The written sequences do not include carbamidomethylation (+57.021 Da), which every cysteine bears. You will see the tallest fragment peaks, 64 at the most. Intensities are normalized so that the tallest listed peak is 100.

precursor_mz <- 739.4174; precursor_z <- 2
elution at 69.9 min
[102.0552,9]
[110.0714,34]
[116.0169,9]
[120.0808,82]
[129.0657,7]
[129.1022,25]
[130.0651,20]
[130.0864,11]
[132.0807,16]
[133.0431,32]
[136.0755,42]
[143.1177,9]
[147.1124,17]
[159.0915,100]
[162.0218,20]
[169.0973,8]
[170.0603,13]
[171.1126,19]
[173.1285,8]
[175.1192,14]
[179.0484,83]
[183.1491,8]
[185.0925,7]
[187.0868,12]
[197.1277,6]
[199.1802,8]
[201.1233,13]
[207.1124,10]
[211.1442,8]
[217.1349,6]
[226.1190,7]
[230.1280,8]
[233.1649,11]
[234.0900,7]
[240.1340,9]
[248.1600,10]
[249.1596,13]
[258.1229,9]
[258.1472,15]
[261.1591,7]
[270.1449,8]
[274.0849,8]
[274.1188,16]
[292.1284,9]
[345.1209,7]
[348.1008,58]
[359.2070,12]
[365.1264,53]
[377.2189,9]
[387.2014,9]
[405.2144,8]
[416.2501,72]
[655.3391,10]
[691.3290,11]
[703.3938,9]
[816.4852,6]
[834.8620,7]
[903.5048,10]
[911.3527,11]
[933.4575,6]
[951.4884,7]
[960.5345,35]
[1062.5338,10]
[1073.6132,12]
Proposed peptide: IGSFLGSLSSLPATK
Confidence: confident
Modified residues: none | Formula: C67H112N16O21 | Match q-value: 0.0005 | Source protein: Acetyl-CoA acetyltransferase 1 (ACAT1, A0AC11ET03) | Protein positions: 73-87 | Organism: Ovis aries | Measured neutral mass: 1476.820 Da | Residues the ladder does not order: I1-G2, S9-L11, P12-A13
Identified fragments: 120.0808 is immonium F | 129.1022 is y1-18 | 130.0864 is y1-17 | 143.1177 is a2 | 147.1124 is y1 | 171.1126 is b2 | 240.1340 is b3-18 | 248.1600 is y2 | 258.1472 is b3 | 270.1449 is internal PAT | 274.1188 is internal GSF-18 | 292.1284 is internal GSF | 377.2189 is a4 | 387.2014 is b4-18 | 405.2144 is b4 | 416.2501 is y4 | 703.3938 is y7 | 816.4852 is y8 | 903.5048 is y9 | 960.5345 is y10 | 1073.6132 is y11

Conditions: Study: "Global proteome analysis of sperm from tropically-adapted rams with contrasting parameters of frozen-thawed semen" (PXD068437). Organism of origin: Ovis aries. The sample: strain: hair sheep. The protease used was trypsin. The instrument was Q Exactive Plus.